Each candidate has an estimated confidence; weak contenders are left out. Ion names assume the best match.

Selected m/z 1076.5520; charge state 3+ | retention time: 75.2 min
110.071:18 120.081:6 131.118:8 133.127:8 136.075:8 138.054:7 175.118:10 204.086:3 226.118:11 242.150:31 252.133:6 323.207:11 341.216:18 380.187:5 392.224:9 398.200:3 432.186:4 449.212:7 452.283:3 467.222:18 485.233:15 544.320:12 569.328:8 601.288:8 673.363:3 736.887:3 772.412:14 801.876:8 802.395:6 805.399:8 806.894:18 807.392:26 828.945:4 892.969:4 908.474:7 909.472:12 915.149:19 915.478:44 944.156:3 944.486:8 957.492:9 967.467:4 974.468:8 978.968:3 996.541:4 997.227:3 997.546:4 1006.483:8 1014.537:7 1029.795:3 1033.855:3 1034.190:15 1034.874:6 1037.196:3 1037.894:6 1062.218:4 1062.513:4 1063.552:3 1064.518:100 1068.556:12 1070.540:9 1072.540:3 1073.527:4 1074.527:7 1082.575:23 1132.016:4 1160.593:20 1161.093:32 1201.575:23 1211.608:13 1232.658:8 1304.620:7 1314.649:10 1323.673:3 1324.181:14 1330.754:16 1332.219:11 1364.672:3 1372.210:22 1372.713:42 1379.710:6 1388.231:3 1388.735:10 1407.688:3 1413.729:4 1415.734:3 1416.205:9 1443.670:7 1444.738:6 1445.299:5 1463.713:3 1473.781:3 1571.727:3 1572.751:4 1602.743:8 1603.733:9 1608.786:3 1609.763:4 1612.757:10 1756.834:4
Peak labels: 110.071 = immonium H, 136.075 = immonium Y, 175.118 = y1, 226.118 = b3, 323.207 = int. PPK, 380.187 = b5-H2O, 398.200 = b5, 467.222 = b6-H2O, 485.233 = b6, 544.320 = y5, 601.288 = y10++, 673.363 = y6, 736.887 = b15++, 772.412 = b16++, 828.945 = b17++, 892.969 = b18++, 908.474 = b10, 957.492 = b19++, 967.467 = y8, 1063.552 = y18++, 1064.518 = y9, 1070.540 = precursor-H2O+++, 1082.575 = b21++, 1160.593 = y20++, 1161.093 = y20++ M+1, 1201.575 = y10, 1314.649 = y11, 1323.673 = y23++, 1372.210 = y24++, 1372.713 = y24++ M+1, 1415.734 = y25++
Likeliest peptide: AGPATSPPKTPPQLEALQELHPYMEGAQLR
Estimated confidence: firm
Could also be: none
PTMs: none; Chemical formula: C143H227N39O44S; Explained intensity: 45%; Backbone bonds with an ion: 17 of 29; Protein's organism: Homo sapiens

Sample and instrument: Sampled organism(s): Homo sapiens. Conditions of this sample: extract: whole proteome; method: triplex SILAC (light/medium/heavy), basic reversed-phase fractionation, Q Exactive; silac mix: light lenalidomide 1 uM, medium lenalidomide 10 uM, heavy DMSO; fraction: 14. Digestion of the proteins employed trypsin. MS/MS fragmentation: HCD.